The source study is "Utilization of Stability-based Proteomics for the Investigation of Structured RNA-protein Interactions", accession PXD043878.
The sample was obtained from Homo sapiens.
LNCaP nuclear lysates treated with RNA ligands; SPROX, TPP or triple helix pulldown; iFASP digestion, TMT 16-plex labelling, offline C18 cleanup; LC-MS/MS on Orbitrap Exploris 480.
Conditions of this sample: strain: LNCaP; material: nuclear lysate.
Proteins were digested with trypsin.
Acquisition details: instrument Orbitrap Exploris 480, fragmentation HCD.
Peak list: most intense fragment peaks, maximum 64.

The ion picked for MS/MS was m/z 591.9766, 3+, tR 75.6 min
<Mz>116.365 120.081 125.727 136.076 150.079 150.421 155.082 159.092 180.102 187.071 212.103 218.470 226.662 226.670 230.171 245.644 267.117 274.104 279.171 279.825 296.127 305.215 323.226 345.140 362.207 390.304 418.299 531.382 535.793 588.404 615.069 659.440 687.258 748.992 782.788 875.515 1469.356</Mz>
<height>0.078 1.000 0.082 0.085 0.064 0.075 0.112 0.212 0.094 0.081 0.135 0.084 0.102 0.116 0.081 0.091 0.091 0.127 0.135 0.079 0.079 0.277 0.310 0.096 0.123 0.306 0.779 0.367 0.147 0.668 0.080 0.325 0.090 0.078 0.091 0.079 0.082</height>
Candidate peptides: {"[TMTpro]-IIGATDSSGELM[Oxidation]FL": "85%"}
Mods: a TMTpro tag on the N-terminus and oxidation on M12 | Molecular formula: C72[13C]7H129N15[15N]2O26S | Precursor error: -6.3 ppm | Explained intensity: 63% | Bond coverage: 6 of 13 | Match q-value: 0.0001 | Measured neutral mass: 1772.908 Da | Cleavage: one end was not made by the enzyme | Order taken from the database: T5-D6, S7-M12, F13-L14
Interpreted peaks:
y2+ 279.171
b1+ 418.299
b2+ 531.382
b3+ 588.404
b4+ 659.440
b6+ 875.515
y3-CH4SO+ 362.207
a1+ 390.304
int(GE) 187.071
int(SGE) 274.104
int(GATD) 345.140
F immonium 120.081
whole tag 305.215